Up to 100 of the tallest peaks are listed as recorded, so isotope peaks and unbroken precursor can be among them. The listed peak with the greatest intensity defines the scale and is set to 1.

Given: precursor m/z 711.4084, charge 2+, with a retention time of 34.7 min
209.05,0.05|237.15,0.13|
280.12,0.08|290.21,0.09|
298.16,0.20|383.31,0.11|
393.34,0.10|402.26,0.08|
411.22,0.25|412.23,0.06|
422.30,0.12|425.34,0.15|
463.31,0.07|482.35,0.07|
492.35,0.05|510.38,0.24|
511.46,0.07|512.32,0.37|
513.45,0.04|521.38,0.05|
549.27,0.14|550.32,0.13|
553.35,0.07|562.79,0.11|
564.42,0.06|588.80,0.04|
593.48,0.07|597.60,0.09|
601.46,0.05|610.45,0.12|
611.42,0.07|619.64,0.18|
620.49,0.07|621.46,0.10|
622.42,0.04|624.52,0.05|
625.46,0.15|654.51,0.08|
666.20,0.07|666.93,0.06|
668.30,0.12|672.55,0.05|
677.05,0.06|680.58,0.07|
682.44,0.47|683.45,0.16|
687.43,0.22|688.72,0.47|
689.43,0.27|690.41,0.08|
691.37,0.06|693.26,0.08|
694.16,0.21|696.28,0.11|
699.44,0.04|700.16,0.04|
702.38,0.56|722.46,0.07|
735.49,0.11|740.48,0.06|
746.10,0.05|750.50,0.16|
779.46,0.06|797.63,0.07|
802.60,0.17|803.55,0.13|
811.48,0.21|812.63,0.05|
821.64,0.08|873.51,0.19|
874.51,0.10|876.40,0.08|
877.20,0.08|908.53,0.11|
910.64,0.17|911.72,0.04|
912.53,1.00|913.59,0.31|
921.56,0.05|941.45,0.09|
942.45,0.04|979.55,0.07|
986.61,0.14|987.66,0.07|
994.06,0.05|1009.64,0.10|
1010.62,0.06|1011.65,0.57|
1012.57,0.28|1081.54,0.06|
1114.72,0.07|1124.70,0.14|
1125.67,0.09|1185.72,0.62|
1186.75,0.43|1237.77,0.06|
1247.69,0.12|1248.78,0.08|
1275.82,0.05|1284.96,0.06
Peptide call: SPLLVTEGISHIR 99%
Modifications: none
Elemental formula: C63H108N18O19
Mass error: -1.1 ppm
Bond coverage: 10 of 12
Protein's organism: Trypanosoma brucei
Precursor neutral mass: 1420.802 Da
Order taken from the database: S1-P2, H11-I12
Peak labels:
mz,ion
280.12,b3-H2O
298.16,b3
383.31,a4
393.34,b4-H2O
411.22,b4
412.23,b4 isotope
425.34,y3
482.35,a5
492.35,b5-H2O
510.38,b5
511.46,b5 isotope
512.32,y4
513.45,y4 isotope
562.79,y10++
593.48,b6-H2O
611.42,b6
619.64,y11++
625.46,y5
682.44,y6
683.45,y6 isotope
702.38,precursor-H2O++
722.46,b7-H2O
740.48,b7
779.46,b8-H2O
811.48,y7
812.63,y7 isotope
910.64,b9
911.72,b9 isotope
912.53,y8
913.59,y8 isotope
979.55,b10-H2O
1011.65,y9
1012.57,y9 isotope
1124.70,y10
1125.67,y10 isotope
1237.77,y11
1247.69,b12
1248.78,b12 isotope

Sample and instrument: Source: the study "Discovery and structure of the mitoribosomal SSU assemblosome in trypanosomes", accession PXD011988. Sample species: Trypanosoma brucei brucei TREU927. Recorded for this sample: strain: TREU927; material: affinity-purified mitoribosomal small subunit assembly intermediate. Protease for the digest: trypsin. Mass spectrometer used: LTQ Orbitrap Elite. Fragment m/z values are accurate only to about 0.5.